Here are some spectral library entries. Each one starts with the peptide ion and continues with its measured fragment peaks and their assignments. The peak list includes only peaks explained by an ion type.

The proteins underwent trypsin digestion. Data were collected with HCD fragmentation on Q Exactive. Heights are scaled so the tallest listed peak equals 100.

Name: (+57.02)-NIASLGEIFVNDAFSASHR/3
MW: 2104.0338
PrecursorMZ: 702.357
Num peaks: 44
171.113 4 internal LG
172.072 19 b1
173.129 5 internal SL-CO
175.119 12 y1
187.071 7 internal GE
201.124 4 internal SL
240.134 15 internal SLG-H2O
254.150 7 internal IAS-H2O
257.161 100 a2
258.145 3 internal SLG
261.160 6 internal IF
268.129 10 b2-NH3
272.160 5 internal IAS
285.156 36 b2
300.156 17 internal LGE
301.114 3 internal NDA
312.178 4 y2
329.182 4 internal ASLG
339.165 4 b3-NH3
356.193 10 b3
387.187 6 internal SLGE
399.209 9 y3
425.215 6 b4-H2O
443.225 3 b4
447.226 5 internal GEIF
470.247 7 y4
538.298 3 b5-H2O
557.279 19 y5
625.799 5 y11^2
682.342 3 y12^2
704.348 16 y6
742.375 7 b7
775.383 27 y7
855.456 3 b8
890.412 15 y8
910.950 4 y17^2
987.432 5 y9-NH3
1004.455 48 y9
1086.500 3 y10-NH3
1103.524 31 y10
1233.566 5 y11-NH3
1250.593 47 y11
1363.678 12 y12
1549.739 4 y14
ID confidence: probable

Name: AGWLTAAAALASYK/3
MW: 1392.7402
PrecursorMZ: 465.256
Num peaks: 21
101.071 23 a2
129.066 22 b2
129.102 86 y1-H2O
130.086 44 y1-NH3
136.076 72 imm. Y
147.113 74 y1
159.092 100 imm. W
214.118 11 internal AAA
254.149 15 internal LAS-H2O
256.165 16 internal AAL
272.160 14 internal LAS
285.155 13 internal AAAA
310.175 37 y2
315.145 26 b3
397.207 52 y3
450.234 11 y4-H2O
468.246 81 y4
581.329 58 y5
600.313 14 b6
652.365 52 y6
723.403 31 y7
ID confidence: confident

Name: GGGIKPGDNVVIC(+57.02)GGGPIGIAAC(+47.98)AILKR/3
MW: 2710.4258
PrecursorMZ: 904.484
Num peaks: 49
211.144 4 internal PI
213.160 4 internal VI
242.150 5 internal GIA
242.187 4 internal IK
257.161 12 a4
268.165 7 internal GPI
274.122 3 internal IC(+57.02)
275.081 5 internal C(+57.02)GG
285.156 10 b4
303.214 65 y2
313.188 3 internal NVV
325.187 3 internal GGPI
332.102 9 internal C(+57.02)GGG
384.151 5 internal PGDN
398.701 5 b9^2
413.251 4 b5
416.298 100 y3
447.247 4 y8^2
448.234 6 b10^2
483.220 12 internal PGDNV
529.383 48 y4
532.303 4 y10^2
582.288 11 internal PGDNVV
600.420 28 y5
637.369 13 y12^2
665.879 5 y13^2
682.350 5 b8
751.413 23 y6
796.395 20 b9
822.451 22 y7
867.469 4 a10
893.488 37 y8
895.464 30 b10
977.512 3 b11-NH3
994.533 29 b11
1006.575 9 y9
1063.595 41 y10
1107.619 18 b12
1176.680 4 y11
1267.650 6 b13
1273.729 10 y12
1330.757 3 y13
1381.690 6 b15
1387.775 4 y14
1438.713 14 b16
1444.796 11 y15
1604.827 10 y16
1648.849 6 b18
1717.905 6 y17
ID confidence: probable